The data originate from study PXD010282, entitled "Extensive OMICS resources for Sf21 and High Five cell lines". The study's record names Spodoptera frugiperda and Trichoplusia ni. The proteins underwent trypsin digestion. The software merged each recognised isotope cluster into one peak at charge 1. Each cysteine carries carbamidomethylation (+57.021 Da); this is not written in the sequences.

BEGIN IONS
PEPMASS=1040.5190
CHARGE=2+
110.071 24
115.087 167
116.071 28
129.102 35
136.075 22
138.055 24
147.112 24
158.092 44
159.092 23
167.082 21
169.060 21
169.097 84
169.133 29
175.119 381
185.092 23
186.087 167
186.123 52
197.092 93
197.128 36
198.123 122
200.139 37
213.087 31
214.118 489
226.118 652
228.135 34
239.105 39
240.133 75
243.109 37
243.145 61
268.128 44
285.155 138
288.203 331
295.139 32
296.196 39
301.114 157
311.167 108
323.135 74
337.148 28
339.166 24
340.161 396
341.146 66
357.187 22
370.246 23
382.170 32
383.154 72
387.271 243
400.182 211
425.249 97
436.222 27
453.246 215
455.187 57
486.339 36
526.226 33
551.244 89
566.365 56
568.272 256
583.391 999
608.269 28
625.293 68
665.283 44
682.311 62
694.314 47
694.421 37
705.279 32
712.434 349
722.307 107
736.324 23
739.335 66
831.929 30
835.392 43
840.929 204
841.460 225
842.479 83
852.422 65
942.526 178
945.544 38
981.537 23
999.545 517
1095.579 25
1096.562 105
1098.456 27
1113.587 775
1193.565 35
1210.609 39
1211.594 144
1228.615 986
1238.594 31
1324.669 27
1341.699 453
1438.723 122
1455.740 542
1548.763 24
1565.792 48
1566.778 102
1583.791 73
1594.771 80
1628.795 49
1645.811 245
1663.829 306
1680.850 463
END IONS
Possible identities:
#1 VNADPQNLDNGTEEPVVLR (confidence 0.99)
Mods: none
Molecular formula: C87H142N26O33
Theoretical neutral mass: 2079.0233 Da
Mass error: +0.1 ppm
Matched intensity: 84%
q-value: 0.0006
Neutral mass: 2079.023 Da
Order not fixed by the main ion series: V1-N2, T12-E13
Fragment matches:
m/z 175.119: y1 +R
m/z 288.203: y2 +L
m/z 387.271: y3 +V
m/z 486.339: y4 +V
m/z 583.391: y5 +P
m/z 712.434: y6 +E
m/z 942.526: y8 +TE
m/z 999.545: y9 +G
m/z 1113.587: y10 +N
m/z 1228.615: y11 +D
m/z 1341.699: y12 +L
m/z 1455.740: y13 +N
m/z 1583.791: y14 +Q
m/z 1680.850: y15 +P
m/z 840.929: y15^2
m/z 214.118: b2 +VN
m/z 285.155: b3 +A
m/z 400.182: b4 +D
m/z 625.293: b6 +PQ
m/z 739.335: b7 +N
m/z 852.422: b8 +L
m/z 158.092: y1-NH3
m/z 370.246: y3-NH3
m/z 566.365: y5-NH3
m/z 694.421: y6-H2O
m/z 981.537: y9-H2O
m/z 1095.579: y10-H2O
m/z 1096.562: y10-NH3
m/z 1210.609: y11-H2O
m/z 1211.594: y11-NH3
m/z 1324.669: y12-NH3
m/z 1438.723: y13-NH3
m/z 1565.792: y14-H2O
m/z 1566.778: y14-NH3
m/z 1663.829: y15-NH3
m/z 831.929: y15-H2O^2
m/z 197.092: b2-NH3
m/z 268.128: b3-NH3
m/z 382.170: b4-H2O
m/z 383.154: b4-NH3
m/z 608.269: b6-NH3
m/z 722.307: b7-NH3
m/z 835.392: b8-NH3
m/z 186.123: a2
m/z 169.133: internal PV-CO
m/z 185.092: internal DP-CO
m/z 186.087: internal NA
m/z 197.128: internal PV
m/z 198.123: internal PQ-CO
m/z 200.139: internal NL-CO
m/z 213.087: internal DP
m/z 226.118: internal PQ
m/z 228.135: internal NL
m/z 243.109: internal QN
m/z 296.196: internal PVV
m/z 301.114: internal NAD
m/z 340.161: internal PQN
m/z 341.146: internal DPQ
m/z 453.246: internal PQNL
m/z 455.187: internal DPQN
m/z 568.272: internal PQNLD
m/z 682.311: internal PQNLDN